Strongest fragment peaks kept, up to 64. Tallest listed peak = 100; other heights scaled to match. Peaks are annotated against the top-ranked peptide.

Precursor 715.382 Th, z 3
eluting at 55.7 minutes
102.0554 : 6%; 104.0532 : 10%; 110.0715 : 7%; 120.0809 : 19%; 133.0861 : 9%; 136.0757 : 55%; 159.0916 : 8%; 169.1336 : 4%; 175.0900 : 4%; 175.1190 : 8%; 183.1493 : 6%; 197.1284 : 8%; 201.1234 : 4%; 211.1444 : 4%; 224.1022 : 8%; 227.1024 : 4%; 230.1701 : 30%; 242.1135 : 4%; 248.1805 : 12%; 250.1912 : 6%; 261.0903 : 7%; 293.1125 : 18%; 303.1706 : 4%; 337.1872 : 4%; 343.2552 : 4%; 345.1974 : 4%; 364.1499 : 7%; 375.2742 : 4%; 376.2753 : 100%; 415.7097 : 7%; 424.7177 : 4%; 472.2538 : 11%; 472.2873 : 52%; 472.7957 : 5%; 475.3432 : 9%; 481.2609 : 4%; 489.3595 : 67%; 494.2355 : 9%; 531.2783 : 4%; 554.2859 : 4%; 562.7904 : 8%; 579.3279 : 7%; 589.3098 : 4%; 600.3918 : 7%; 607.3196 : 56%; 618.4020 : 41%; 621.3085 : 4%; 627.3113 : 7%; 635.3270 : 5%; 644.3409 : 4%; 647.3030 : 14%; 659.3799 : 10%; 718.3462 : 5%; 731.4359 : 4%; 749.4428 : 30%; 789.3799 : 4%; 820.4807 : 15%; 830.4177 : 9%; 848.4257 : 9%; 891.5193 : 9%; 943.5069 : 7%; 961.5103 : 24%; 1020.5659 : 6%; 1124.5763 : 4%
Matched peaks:
* 376.2753 = y1
* 489.3595 = y2
* 607.3196 = b6
* 136.0757 = immonium Y
* 618.4020 = y3
* 749.4428 = y4
* 230.1701 = cleaved tag
* 961.5103 = b10
* 293.1125 = internal-YE
* 820.4807 = y5
* 647.3030 = internal-PGSLYE
* 472.2538 = b10-H2O 2+
* 104.0532 = immonium M
* 830.4177 = b9-H2O
* 891.5193 = y6
* 494.2355 = b5
* 848.4257 = b9
* 562.7904 = b11 2+
* 224.1022 = internal-PGS-H2O
* 261.0903 = internal-ME
* 627.3113 = b12 2+
* 943.5069 = b10-H2O
* 110.0715 = immonium H
* 415.7097 = b9-H2O 2+
* 364.1499 = internal-YEA
* 600.3918 = y3-H2O
* 579.3279 = a6
* 102.0554 = immonium E
* 183.1493 = internal-LP-CO
* 1020.5659 = y7
* 589.3098 = b6-H2O
* 211.1444 = internal-LP
* 481.2609 = b10 2+
* 1124.5763 = b11
* 201.1234 = internal-SL
* 731.4359 = y4-H2O
* 242.1135 = internal-PGS
* 424.7177 = b9 2+
Best match: HGIDALPGSLYEAAMELK[TMT6plex]
P(correct): 0.99
Next best: none close
Modified residues: a TMT 6/10/11-plex tag on K18; Chemical formula: C93[13C]4H155N22[15N]O29S; Cleavages seen: 11 of 17; Precursor neutral mass: 2143.124 Da; Stretches of unproven order: H1-A5, P7-S9

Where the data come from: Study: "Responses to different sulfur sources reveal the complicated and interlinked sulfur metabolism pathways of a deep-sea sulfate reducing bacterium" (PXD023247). Source species: Oceanidesulfovibrio marinus. Experimental condition: run type: fraction series; strain: CS1; material: cells. Protease used: trypsin. MS2 spectra: HCD, acquired on Q Exactive Plus.